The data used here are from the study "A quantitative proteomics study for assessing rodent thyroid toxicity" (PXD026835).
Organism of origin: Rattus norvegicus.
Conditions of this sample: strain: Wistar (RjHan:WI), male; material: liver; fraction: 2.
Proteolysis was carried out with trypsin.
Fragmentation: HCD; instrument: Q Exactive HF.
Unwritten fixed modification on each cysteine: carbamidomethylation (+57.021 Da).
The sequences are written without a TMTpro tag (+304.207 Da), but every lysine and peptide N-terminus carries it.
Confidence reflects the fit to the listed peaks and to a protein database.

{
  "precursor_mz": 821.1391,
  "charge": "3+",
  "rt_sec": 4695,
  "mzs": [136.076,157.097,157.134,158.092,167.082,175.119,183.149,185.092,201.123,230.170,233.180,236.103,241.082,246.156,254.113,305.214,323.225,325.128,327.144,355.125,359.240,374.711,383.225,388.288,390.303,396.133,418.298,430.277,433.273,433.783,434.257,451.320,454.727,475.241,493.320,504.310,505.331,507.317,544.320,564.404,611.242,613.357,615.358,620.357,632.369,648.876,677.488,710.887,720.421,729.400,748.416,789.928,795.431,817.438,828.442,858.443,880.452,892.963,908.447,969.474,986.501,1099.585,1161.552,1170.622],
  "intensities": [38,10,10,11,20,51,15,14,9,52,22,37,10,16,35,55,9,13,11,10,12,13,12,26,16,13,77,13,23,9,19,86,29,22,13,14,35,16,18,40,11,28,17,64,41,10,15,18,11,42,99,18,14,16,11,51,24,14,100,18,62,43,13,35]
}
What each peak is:
- 451.320: y(1)
- 305.214: whole tag
- 564.404: y(2)
- 613.357: b(5)(2+)
- 434.257: b(1)
- 507.317: b(3)(2+)
- 677.488: y(3)
- 892.963: b(10)(2+)
- 828.442: b(9)(2+)
- 648.876: b(6)(2+)
- 433.783: b(2)(2+)
Candidate peptides:
1. EKFPDATEEELLK	0.99
Mods: only the fixed ones
Monoisotopic mass: 2460.3933 Da
Intensity explained: 17%
Bonds covered: 9 of 12
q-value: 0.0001
Source protein: IQ motif containing GTPase activating protein 2 (Iqgap2, A0A8I6AM38)
Position in protein: 1086-1098
Organism: Rattus norvegicus
Order not fixed by the main ion series: P4-D5, T7-E9